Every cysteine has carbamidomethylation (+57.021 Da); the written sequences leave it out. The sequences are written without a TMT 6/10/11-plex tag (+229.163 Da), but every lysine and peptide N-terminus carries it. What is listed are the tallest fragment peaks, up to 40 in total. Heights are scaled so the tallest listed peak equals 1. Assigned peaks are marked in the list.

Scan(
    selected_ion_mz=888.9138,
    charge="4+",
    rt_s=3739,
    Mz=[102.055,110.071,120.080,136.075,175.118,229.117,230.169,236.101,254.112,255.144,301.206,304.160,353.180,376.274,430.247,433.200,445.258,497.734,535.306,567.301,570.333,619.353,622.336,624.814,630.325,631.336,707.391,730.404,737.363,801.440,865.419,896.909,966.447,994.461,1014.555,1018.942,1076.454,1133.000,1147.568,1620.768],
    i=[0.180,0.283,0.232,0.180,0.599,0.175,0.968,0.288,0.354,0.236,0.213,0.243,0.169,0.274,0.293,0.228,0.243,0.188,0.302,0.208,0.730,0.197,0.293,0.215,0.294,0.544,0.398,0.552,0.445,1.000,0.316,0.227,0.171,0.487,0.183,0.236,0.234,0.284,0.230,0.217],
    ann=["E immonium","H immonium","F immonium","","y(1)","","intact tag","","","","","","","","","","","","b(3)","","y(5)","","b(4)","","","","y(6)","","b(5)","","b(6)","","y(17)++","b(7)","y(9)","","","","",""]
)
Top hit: GTFSDQELDAQSLDDEDDSLQHAVHPALNR
How sure: highly likely
Calculated mass: 3551.6604 Da
Mass error: -9.6 ppm
Cleavages seen: 10 of 29
Protein: SLAIN motif-containing protein 2 (Slain2, Q8CI08)
Location: 313-342
Organism: Mus musculus
Order not fixed by the main ion series: G1-F3, L8-L13, D14-Q21, H22-V24, P26-N29

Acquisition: The origin of the sample is Mus musculus. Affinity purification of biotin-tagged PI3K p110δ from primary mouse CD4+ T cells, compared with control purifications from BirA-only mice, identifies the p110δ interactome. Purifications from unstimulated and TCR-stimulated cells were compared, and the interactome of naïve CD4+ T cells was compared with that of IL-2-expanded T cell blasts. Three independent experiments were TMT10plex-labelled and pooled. Sample conditions: material: CD4+ T cell blasts; extract: streptavidin affinity purification; mixed: p110δ-AviTag vs control pull-down, unstimulated vs TCR-stimulated. Protease: trypsin. Instrument = Q Exactive Plus; fragmentation = HCD.